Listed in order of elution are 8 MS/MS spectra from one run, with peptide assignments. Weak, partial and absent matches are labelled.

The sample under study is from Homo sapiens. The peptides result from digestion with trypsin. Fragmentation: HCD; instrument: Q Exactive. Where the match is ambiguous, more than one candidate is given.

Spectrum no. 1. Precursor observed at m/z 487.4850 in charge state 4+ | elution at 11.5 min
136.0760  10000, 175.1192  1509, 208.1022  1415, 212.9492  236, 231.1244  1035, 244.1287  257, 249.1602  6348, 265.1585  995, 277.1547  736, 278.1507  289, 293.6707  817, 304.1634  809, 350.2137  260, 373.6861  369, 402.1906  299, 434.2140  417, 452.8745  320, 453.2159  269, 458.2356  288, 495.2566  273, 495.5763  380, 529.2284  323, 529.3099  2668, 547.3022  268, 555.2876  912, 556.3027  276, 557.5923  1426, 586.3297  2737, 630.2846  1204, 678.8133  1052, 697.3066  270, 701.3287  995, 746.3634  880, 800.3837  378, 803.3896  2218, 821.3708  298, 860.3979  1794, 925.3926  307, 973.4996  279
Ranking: unidentified
Precursor neutral mass: 1945.911 Da

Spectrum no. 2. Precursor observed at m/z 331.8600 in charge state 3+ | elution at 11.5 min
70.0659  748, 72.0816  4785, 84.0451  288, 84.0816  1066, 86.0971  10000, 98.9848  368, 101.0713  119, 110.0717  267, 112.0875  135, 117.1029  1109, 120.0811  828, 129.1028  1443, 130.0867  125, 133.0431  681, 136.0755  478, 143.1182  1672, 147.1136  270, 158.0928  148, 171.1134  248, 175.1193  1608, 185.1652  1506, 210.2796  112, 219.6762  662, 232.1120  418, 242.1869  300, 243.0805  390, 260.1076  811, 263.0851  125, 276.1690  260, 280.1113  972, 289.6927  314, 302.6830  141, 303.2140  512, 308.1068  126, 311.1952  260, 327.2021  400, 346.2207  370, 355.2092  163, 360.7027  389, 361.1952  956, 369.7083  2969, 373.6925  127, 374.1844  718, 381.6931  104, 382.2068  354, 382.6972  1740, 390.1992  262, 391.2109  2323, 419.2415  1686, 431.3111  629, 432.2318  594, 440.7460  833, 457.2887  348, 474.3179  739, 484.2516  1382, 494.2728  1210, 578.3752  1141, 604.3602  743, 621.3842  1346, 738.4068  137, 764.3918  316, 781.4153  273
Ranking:
* LVC[Carbamidomethyl]FK[Carbamyl]KR, probability 65%
* LVC[Carbamidomethyl]FKK[Carbamyl]R, probability 20%
Localization is not certain.
Protein's organism: Schistosoma japonicum
Precursor neutral mass: 992.558 Da
Peak labels, taking the likeliest candidate: 72.08 -> imm(V) | 84.08 -> imm(K-NH3) | 86.10 -> imm(L/I) | 112.09 -> imm(R-NH3) | 120.08 -> imm(F) | 133.04 -> imm(C(cam)) | 158.09 -> y1-NH3 | 175.12 -> y1 | 185.17 -> a2 | 232.11 -> int VC[Carbamidomethyl]-CO | 260.11 -> int VC[Carbamidomethyl] | 280.11 -> int C[Carbamidomethyl]F-CO | 302.68 -> y4-NH3^2 | 303.21 -> y2 | 308.11 -> int C[Carbamidomethyl]F | 311.20 -> y4^2 | 382.70 -> y5-NH3^2 | 391.21 -> y5^2 | 432.23 -> y6-NH3^2 | 440.75 -> y6^2 | 457.29 -> y3-NH3 | 474.32 -> y3 | 604.36 -> y4-NH3 | 621.38 -> y4 | 764.39 -> y5-NH3 | 781.42 -> y5

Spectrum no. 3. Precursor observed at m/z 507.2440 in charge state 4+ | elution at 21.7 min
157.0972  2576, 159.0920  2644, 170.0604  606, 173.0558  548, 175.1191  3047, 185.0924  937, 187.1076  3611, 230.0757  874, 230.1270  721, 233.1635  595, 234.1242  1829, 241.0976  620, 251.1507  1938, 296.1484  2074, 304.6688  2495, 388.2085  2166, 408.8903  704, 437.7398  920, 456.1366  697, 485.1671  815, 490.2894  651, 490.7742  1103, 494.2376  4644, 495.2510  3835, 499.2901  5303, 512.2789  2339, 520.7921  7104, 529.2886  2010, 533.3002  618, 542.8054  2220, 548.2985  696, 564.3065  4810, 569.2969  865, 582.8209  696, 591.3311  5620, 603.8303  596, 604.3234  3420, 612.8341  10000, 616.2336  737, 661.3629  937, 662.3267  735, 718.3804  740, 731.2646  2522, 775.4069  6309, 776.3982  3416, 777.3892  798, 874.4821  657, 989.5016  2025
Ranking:
* WAEDGGDAPSPSK[Carbamyl]RPWAR, probability 35%
Precursor neutral mass: 2024.947 Da
Peak labels: 159.09 -> imm(W) | 175.12 -> y1 | 230.08 -> int DGG | 230.13 -> a2 | 408.89 -> y10^3 | 512.28 -> y8-NH3^2 | 520.79 -> y8^2 | 529.29 -> y4 | 564.31 -> y9^2 | 603.83 -> y10-H2O^2 | 604.32 -> y10-NH3^2 | 612.83 -> y10^2 | 616.23 -> b6 | 731.26 -> b7

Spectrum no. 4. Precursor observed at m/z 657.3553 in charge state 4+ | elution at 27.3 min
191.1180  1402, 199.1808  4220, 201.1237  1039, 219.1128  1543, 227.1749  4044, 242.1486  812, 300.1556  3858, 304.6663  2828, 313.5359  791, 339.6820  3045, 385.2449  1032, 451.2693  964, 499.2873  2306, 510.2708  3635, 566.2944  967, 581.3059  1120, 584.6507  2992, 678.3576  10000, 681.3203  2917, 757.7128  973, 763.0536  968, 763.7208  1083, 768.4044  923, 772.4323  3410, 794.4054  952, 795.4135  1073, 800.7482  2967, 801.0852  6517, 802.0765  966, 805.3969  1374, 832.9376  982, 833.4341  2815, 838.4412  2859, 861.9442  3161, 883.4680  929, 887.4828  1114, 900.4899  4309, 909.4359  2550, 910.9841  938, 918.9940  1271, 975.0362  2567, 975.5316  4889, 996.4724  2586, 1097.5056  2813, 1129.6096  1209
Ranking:
* LLIFWSDRRNPHEVK[Carbamidomethyl]PAYATR, probability 20%
* LLIFWSDRRNPH[Carbamidomethyl]EVKPAYATR, probability 5%
* LLIFWSDRRNPHE[Carbamidomethyl]VKPAYATR, probability 5%
Localization is not certain.
Precursor neutral mass: 2625.392 Da
Peak labels, taking the likeliest candidate: 199.18 -> a2 | 227.17 -> b2 | 339.68 -> y6^2 | 510.27 -> y4 | 581.31 -> y5 | 584.65 -> y14^3 | 678.36 -> y6 | 763.05 -> y18^3 | 800.75 -> y19^3 | 801.09 -> y19^3+i | 832.94 -> b13^2 | 838.44 -> y20^3 | 975.04 -> b15^2 | 975.53 -> b15^2+i

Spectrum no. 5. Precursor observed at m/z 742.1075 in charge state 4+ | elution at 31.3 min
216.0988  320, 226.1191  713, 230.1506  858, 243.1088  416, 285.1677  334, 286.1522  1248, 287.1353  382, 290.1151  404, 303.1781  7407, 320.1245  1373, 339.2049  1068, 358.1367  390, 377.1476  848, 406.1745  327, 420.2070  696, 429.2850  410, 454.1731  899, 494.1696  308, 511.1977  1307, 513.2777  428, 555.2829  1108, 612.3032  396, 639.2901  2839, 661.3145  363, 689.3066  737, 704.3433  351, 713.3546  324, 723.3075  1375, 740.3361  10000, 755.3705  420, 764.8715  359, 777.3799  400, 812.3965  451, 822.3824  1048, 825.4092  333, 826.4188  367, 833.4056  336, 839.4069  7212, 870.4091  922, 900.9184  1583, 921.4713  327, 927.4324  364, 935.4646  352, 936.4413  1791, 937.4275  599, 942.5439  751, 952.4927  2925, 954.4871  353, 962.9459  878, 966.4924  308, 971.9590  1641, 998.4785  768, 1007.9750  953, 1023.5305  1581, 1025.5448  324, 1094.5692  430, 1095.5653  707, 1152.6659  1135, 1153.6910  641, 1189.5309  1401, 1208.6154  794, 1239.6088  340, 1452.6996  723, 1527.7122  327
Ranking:
* DGFGGQDGGELRPLQSEGAAALVTKGC[Trioxidation]QR, probability 85%
Intensity explained: 77%
Protein's organism: Homo sapiens
Precursor neutral mass: 2964.401 Da
Peak labels: 216.10 -> int QS | 230.15 -> int TK | 243.11 -> int GGQ | 285.17 -> y2-H2O | 286.15 -> y2-NH3 | 303.18 -> y2 | 320.12 -> b3 | 339.20 -> int PLQ | 358.14 -> int GGQD | 377.15 -> b4 | 420.21 -> y7^2 | 454.17 -> y3 | 494.17 -> y4-NH3 | 511.20 -> y4 | 555.28 -> int PLQSE | 612.30 -> int PLQSEG | 639.29 -> y5 | 713.35 -> y28^4 | 723.31 -> y6-NH3 | 740.34 -> y6 | 822.38 -> y7-NH3 | 839.41 -> y7 | 900.92 -> b18^2 | 927.43 -> b19-H2O^2 | 935.46 -> y8-NH3 | 936.44 -> b19^2 | 952.49 -> y8 | 962.95 -> b20-H2O^2 | 971.96 -> b20^2 | 1023.53 -> y9 | 1094.57 -> y10 | 1189.53 -> b12 | 1527.71 -> b15

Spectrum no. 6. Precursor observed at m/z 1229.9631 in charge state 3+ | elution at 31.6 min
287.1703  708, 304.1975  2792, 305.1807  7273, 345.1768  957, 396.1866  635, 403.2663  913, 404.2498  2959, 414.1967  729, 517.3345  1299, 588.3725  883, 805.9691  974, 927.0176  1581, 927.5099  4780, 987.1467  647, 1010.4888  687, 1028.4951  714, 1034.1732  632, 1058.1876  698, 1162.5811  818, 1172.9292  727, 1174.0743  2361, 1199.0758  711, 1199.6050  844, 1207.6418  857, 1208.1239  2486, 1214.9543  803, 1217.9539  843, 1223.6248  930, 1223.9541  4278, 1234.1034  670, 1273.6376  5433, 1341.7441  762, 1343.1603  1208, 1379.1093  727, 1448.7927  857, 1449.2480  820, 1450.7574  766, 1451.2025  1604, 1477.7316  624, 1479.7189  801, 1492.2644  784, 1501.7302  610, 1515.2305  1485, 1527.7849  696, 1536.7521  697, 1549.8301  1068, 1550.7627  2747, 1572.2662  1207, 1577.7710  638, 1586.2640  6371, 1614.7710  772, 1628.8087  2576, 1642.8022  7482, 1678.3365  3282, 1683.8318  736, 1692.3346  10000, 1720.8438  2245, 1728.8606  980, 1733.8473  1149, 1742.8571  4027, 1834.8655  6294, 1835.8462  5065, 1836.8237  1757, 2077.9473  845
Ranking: no reliable match
Precursor neutral mass: 3686.867 Da

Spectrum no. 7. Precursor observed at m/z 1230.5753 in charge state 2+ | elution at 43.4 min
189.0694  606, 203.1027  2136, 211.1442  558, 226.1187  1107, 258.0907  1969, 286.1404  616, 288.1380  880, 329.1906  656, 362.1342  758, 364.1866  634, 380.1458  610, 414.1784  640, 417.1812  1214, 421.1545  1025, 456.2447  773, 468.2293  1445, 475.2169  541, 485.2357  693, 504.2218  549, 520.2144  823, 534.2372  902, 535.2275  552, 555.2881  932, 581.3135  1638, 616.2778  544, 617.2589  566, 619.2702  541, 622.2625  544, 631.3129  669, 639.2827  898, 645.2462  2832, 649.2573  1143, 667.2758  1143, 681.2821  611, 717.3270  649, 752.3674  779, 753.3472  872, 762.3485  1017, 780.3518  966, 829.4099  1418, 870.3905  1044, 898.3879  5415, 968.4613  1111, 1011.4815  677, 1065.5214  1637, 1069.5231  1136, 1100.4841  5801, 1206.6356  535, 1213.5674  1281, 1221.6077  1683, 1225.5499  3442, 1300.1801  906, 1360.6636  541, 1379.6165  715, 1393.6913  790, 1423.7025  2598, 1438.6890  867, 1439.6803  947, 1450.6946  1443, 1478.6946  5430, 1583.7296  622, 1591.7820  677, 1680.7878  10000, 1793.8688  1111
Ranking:
* MGVESYLPC[Carbamidomethyl]PLLPSYHC[Carbamidomethyl]PGVPS, probability 99%
Intensity explained: 56%
Protein's organism: Homo sapiens
Precursor neutral mass: 2459.136 Da
Termini: one end was not made by the enzyme
Peak labels: 189.07 -> b2 | 203.10 -> y2 | 211.14 -> int LP | 258.09 -> int PC[Carbamidomethyl] | 286.14 -> int GVE | 288.14 -> b3 | 362.13 -> int ESY-H2O | 364.19 -> int SYL | 380.15 -> int ESY | 414.18 -> int C[Carbamidomethyl]PGV | 417.18 -> b4 | 456.24 -> y5 | 468.23 -> int LPC[Carbamidomethyl]P | 534.24 -> int YLPC[Carbamidomethyl] | 581.31 -> int PC[Carbamidomethyl]PLL | 616.28 -> y6 | 639.28 -> a6 | 645.25 -> int PSYHC[Carbamidomethyl] | 667.28 -> b6 | 762.35 -> b7-H2O | 898.39 -> y8-H2O | 1100.48 -> y10 | 1213.57 -> y11 | 1360.66 -> b12 | 1423.70 -> y13 | 1583.73 -> y14 | 1680.79 -> y15 | 1793.87 -> y16

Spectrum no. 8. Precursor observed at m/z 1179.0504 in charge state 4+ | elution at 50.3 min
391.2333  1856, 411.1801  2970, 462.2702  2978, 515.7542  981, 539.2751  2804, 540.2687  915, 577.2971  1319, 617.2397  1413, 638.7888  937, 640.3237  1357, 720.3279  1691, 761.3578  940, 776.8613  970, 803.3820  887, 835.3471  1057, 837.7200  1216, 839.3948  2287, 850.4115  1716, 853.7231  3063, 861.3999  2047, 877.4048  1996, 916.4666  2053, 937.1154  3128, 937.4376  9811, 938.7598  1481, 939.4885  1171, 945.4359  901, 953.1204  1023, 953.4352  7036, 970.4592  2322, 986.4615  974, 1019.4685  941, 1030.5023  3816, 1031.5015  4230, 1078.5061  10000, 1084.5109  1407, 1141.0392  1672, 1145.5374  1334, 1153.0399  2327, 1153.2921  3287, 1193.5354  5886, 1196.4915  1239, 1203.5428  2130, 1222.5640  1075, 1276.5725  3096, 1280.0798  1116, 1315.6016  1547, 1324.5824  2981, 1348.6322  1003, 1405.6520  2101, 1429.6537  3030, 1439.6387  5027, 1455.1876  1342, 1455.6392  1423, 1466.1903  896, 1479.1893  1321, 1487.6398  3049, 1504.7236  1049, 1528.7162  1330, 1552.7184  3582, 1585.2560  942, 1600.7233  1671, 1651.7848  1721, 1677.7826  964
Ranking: not identified
Precursor neutral mass: 4712.172 Da